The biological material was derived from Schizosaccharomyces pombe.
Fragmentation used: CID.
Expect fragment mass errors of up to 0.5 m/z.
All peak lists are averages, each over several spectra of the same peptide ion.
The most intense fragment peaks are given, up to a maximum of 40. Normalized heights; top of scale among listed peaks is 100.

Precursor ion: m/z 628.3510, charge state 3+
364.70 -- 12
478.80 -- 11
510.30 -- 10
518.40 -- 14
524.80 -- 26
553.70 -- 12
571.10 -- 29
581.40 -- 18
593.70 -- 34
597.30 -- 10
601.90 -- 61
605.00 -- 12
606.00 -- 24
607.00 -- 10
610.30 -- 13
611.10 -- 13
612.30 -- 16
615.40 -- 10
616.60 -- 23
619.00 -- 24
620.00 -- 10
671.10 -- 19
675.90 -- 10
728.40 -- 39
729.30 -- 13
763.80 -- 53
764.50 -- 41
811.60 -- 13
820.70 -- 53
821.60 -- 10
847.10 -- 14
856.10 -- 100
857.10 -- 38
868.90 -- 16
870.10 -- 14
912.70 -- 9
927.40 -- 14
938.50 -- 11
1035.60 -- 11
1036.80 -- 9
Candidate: ATALADRLDLDFALIHK
Certainty: confident
Formula: C85H139N23O25
Calculated monoisotopic mass: 1882.0312 Da
Cleavages seen: 9 of 16
Protein's organism: Schizosaccharomyces pombe
Residues the ladder does not order: A1-T2, A5-D6, R7-D9, L10-D11, L14-H16
Labelled peaks:
364.70 -- 12 [y6 2+]
478.80 -- 11 [y8 2+]
510.30 -- 10 [y4]
518.40 -- 14 [unknown]
524.80 -- 26 [unknown]
553.70 -- 12 [unknown]
571.10 -- 29 [y15 3+]
581.40 -- 18 [y5]
593.70 -- 34 [unknown]
597.30 -- 10 [unknown]
601.90 -- 61 [unknown]
605.00 -- 12 [unknown]
606.00 -- 24 [unknown]
607.00 -- 10 [unknown]
610.30 -- 13 [unknown]
611.10 -- 13 [unknown]
612.30 -- 16 [unknown]
615.40 -- 10 [unknown]
616.60 -- 23 [unknown]
619.00 -- 24 [unknown]
620.00 -- 10 [unknown]
671.10 -- 19 [y11 2+]
675.90 -- 10 [unknown]
728.40 -- 39 [y6]
729.30 -- 13 [y6 isotope]
763.80 -- 53 [y13 2+]
764.50 -- 41 [unknown]
811.60 -- 13 [unknown]
820.70 -- 53 [y14 2+]
821.60 -- 10 [unknown]
847.10 -- 14 [unknown]
856.10 -- 100 [y15 2+]
857.10 -- 38 [unknown]
868.90 -- 16 [b16 2+]
870.10 -- 14 [unknown]
912.70 -- 9 [unknown]
927.40 -- 14 [b9]
938.50 -- 11 [unknown]
1035.60 -- 11 [unknown]
1036.80 -- 9 [unknown]